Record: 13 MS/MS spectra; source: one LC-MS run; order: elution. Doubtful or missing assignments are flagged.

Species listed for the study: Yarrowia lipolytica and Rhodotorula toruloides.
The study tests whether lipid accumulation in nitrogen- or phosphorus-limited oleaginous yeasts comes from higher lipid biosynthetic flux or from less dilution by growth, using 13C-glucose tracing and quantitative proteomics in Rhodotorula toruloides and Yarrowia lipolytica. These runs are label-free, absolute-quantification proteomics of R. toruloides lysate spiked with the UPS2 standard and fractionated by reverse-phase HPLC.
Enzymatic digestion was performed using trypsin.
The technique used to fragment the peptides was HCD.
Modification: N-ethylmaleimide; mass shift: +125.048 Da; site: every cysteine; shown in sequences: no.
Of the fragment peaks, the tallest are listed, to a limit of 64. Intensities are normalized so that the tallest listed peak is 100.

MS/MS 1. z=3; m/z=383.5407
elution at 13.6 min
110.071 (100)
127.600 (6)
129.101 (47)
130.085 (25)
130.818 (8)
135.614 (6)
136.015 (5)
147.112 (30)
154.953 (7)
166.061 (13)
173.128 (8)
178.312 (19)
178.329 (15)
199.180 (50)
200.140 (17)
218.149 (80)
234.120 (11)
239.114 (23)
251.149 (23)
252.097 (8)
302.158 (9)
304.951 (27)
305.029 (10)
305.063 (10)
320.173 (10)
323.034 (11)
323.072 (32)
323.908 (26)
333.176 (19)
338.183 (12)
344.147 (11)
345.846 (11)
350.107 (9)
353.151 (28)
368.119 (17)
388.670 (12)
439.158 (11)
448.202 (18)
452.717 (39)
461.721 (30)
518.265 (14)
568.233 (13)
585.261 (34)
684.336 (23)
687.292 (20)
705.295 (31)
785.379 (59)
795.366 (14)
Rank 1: IIHTVHDDAK 99%
Molecular formula: C50H81N15O16; Mass error: +1.5 ppm; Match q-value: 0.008
Interpreted peaks:
ion	m/z
y1	147.112
y2	218.149
y3	333.176
y4	448.202
y5	585.261
y7	785.379
y8 2+	461.721
y9 2+	518.265
y9 3+	345.846
y1-H2O	129.101
y1-NH3	130.085
y2-H2O	200.140
y5-NH3	568.233
y8-H2O 2+	452.717
a2	199.180
HT internal	239.114
IH internal	251.149
HTV-H2O internal	320.173
HTV internal	338.183
HDD internal	368.119
HDDA internal	439.158
imm H	110.071

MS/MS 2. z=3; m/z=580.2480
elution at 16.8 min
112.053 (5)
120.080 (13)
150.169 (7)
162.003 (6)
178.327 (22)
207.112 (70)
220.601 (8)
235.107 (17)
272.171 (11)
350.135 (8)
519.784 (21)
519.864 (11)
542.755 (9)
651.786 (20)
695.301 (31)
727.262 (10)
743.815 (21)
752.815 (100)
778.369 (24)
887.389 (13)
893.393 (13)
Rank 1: SFDSSANHDPSSSSASR 90%
Molecular formula: C68H103N23O31; Mass error: +1.8 ppm; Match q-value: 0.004
Interpreted peaks:
ion	m/z
y8	778.369
y9	893.393
y13 2+	651.786
y14 2+	695.301
y15 2+	752.815
b2	235.107
b3	350.135
y15-H2O 2+	743.815
a2	207.112
imm F	120.080

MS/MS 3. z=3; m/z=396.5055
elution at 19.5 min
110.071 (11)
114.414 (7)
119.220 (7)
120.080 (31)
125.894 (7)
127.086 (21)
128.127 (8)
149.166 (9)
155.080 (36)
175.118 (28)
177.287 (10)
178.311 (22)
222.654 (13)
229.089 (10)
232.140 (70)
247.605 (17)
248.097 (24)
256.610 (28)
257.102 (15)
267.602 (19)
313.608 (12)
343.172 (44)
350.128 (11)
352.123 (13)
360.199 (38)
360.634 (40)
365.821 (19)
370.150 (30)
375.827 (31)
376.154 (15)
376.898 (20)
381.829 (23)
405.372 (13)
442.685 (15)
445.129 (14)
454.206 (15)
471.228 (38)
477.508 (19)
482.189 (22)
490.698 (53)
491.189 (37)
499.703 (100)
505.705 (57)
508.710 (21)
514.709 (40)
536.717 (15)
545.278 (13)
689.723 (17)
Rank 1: none found

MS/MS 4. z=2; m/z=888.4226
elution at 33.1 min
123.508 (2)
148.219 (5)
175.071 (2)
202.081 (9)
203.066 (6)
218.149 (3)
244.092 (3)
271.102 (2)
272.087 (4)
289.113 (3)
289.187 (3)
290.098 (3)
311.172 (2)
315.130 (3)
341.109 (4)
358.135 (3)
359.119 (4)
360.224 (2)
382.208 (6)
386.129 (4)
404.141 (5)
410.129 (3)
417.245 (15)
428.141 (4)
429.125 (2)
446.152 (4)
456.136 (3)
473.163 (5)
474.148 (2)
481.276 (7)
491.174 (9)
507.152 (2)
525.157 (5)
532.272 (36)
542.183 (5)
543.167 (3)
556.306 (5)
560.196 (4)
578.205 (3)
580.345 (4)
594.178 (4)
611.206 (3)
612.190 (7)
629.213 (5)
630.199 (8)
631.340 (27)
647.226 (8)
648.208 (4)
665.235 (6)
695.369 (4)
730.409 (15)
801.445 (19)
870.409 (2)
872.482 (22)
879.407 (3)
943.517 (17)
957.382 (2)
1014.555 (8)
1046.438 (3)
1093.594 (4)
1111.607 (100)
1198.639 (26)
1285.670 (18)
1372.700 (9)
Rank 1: unidentified

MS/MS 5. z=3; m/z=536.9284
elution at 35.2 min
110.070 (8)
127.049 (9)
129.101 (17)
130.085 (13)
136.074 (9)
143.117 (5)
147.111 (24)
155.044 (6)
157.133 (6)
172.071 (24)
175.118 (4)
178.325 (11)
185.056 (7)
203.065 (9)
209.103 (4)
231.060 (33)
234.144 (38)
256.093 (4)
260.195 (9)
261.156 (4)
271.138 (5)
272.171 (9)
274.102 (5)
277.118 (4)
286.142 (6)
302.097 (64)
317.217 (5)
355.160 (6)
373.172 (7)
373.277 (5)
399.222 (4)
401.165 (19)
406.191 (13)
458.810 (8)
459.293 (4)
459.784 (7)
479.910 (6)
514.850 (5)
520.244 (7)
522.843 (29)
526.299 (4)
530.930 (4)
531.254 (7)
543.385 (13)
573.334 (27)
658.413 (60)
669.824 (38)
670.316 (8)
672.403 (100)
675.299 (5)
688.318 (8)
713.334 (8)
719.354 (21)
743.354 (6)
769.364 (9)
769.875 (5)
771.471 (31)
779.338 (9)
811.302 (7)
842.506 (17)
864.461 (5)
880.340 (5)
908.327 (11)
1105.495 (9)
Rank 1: unassigned

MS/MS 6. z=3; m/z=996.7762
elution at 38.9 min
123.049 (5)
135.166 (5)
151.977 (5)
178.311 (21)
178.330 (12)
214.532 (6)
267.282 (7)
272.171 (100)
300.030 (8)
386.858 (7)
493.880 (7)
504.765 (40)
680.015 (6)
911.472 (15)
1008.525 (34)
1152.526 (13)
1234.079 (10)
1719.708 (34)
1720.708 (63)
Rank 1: MSTDSYGYDQQRENAYAPPAPQQSQR 60%
Interpreted peaks:
ion	m/z
y8	911.472
y9	1008.525
y9 2+	504.765
y21 2+	1234.079

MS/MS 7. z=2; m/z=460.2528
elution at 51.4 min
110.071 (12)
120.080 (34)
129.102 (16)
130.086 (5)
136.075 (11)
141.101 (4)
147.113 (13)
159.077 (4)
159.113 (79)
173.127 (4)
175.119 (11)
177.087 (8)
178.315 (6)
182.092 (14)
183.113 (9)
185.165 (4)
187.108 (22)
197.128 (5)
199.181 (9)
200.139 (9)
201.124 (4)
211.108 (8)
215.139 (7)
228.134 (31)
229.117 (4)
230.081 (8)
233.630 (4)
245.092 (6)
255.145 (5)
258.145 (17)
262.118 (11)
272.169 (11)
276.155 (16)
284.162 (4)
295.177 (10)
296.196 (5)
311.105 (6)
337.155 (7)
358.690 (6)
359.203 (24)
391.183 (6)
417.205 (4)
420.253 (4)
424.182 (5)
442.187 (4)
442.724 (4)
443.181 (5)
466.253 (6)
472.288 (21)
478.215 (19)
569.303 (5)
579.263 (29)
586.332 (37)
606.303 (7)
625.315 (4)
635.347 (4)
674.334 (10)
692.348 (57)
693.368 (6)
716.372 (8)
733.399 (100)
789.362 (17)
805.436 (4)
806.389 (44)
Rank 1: SVFNLSPR 98%
Molecular formula: C41H66N12O12; Mass error: -1.4 ppm; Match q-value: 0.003
Interpreted peaks:
ion	m/z
y1	175.119
y2	272.169
y3	359.203
y4	472.288
y5	586.332
y6	733.399
b2	187.108
y2-NH3	255.145
y4-NH3 2+	228.134
y5-NH3	569.303
y6-NH3	716.372
y6-NH3 2+	358.690
a2	159.113
LS-CO internal	173.127
LS-H2O internal	183.113
LS internal	201.124
FN internal	262.118
imm F	120.080

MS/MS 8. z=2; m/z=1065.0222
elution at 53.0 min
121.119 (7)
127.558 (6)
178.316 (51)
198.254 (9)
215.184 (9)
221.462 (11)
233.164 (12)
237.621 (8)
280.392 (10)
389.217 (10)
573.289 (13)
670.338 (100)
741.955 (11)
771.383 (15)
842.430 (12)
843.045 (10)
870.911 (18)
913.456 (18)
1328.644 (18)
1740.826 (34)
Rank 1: not identified

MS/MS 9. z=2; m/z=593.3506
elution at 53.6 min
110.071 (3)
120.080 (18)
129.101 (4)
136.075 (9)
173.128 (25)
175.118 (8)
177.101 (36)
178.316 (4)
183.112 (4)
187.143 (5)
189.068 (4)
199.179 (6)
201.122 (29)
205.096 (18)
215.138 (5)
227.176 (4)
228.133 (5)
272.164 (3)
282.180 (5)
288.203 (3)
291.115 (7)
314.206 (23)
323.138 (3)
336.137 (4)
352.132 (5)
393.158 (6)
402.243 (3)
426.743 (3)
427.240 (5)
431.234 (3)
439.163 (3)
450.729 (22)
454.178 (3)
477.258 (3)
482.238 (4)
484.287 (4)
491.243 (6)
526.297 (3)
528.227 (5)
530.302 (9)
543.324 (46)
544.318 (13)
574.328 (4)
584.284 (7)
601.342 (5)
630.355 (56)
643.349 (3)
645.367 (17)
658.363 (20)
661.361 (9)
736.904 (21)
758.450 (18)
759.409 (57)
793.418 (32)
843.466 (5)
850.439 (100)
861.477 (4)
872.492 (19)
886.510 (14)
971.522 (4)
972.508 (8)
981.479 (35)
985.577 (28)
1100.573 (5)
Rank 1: TVLITGAGAGLGR 99%
Molecular formula: C51H92N16O16; Mass error: -0.9 ppm; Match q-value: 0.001
Interpreted peaks:
ion	m/z
y1	175.118
y4	402.243
y6	530.302
y7	601.342
y8	658.363
y9	759.409
y10	872.492
y11	985.577
b2	201.122
b3	314.206
y11-H2O 2+	484.287
b2-H2O	183.112
a2	173.128
GLG internal	228.133
Likely also present: GFMGYSPGTIR, 2+, precursor 593.29. Ions: b2 205.096, y2 288.203, b3 336.137, b4 393.158, y5 543.324, y6 630.355, y7 793.418, y8 850.439, y9 981.479

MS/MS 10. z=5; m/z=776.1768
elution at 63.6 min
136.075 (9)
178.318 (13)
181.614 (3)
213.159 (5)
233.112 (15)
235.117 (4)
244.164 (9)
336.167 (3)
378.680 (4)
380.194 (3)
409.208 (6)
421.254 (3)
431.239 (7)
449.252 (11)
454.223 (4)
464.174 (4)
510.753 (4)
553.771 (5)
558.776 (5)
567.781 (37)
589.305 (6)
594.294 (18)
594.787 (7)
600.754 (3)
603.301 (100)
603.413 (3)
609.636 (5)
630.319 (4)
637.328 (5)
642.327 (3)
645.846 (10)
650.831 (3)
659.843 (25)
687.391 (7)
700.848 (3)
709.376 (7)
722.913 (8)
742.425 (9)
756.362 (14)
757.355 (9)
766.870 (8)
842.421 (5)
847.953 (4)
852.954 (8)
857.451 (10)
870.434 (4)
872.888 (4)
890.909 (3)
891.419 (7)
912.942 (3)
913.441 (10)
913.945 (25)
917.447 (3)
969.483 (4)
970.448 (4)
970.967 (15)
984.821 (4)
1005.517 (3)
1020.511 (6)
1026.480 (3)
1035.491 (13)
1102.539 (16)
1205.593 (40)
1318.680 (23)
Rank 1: no confident match

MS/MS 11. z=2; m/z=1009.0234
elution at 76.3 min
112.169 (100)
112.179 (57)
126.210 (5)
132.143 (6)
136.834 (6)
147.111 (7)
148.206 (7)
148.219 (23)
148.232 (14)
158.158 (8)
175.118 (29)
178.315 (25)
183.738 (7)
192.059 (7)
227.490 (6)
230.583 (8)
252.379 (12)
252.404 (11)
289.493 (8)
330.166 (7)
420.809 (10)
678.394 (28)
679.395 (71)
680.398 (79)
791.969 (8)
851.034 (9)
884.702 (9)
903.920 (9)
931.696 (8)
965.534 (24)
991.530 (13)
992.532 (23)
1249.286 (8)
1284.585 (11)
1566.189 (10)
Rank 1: none found

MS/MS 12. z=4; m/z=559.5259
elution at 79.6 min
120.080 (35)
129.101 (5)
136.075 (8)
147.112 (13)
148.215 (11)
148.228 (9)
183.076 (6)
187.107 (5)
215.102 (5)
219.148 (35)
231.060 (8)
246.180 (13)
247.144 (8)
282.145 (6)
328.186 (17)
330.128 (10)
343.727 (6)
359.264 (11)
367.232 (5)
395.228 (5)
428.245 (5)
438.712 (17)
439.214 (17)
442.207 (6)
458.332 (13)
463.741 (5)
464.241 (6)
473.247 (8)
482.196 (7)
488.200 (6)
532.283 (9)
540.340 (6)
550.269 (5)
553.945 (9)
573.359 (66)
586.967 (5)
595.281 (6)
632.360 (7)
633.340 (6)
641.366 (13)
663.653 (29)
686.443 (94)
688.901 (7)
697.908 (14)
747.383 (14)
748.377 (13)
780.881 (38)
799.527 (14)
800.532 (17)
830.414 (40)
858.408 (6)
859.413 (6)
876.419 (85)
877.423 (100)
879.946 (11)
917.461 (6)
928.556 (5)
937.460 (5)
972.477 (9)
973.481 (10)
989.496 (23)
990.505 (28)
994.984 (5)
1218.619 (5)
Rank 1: FVDDVVGEGLREWDREWK 90%
Molecular formula: C101H147N27O31; Mass error: -0.5 ppm; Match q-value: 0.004
Interpreted peaks:
ion	m/z
y1	147.112
y12 2+	780.881
y13 2+	830.414
y13 3+	553.945
y14 2+	879.946
y14 3+	586.967
y15 2+	937.460
y16 2+	994.984
y16 3+	663.653
b2	247.144
y1-H2O	129.101
a2	219.148
VDD internal	330.128
imm F	120.080

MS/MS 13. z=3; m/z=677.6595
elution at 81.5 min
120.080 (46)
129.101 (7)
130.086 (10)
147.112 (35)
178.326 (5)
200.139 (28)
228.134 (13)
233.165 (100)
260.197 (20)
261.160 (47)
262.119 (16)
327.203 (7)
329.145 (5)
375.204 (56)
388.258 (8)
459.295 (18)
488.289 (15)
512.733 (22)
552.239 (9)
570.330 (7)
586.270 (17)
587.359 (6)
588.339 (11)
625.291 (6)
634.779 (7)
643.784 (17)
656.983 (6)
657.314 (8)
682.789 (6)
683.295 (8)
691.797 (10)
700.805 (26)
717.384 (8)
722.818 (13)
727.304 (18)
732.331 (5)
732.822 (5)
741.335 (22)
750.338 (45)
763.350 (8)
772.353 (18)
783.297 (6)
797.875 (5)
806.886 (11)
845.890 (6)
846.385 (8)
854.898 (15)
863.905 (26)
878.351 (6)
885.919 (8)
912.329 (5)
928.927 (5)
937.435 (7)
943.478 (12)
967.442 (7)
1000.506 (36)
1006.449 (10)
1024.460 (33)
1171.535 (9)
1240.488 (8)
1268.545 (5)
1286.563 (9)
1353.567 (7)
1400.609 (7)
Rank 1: no confident match